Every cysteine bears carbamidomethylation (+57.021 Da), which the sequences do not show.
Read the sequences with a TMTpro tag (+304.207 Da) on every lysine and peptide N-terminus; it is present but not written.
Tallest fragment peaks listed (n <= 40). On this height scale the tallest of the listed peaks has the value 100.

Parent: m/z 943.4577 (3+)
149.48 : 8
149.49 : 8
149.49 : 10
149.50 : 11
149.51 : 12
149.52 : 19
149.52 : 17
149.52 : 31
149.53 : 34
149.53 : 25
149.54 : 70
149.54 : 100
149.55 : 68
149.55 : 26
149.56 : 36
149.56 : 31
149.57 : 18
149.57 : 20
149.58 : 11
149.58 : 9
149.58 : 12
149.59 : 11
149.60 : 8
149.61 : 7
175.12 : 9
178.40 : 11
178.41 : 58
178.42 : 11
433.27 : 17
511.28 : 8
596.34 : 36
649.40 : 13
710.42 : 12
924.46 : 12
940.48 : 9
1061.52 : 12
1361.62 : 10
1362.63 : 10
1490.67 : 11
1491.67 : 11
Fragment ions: {"175.12": "y(1) +R", "649.40": "y(5)", "924.46": "y(7) +CD", "1061.52": "y(8) +H", "1361.62": "y(11) +NGE", "1490.67": "y(12) +E", "433.27": "b(1) +Q", "596.34": "b(2) +Y", "940.48": "b(5) +PW(+3.99)G", "1362.63": "y(11) 13C", "1491.67": "y(12) 13C"}
Peptide: QYPW(+3.99)GVAEVENGEHCDFTILR [40%]

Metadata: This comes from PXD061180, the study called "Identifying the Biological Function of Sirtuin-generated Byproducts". In terms of species, the sample is from Homo sapiens. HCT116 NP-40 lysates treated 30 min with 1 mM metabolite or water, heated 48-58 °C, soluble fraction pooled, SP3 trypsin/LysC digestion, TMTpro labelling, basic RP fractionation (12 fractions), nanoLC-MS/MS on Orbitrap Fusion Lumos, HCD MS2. Proteins were digested with trypsin. Tandem mass spectra were obtained on Orbitrap Fusion Lumos by means of HCD fragmentation.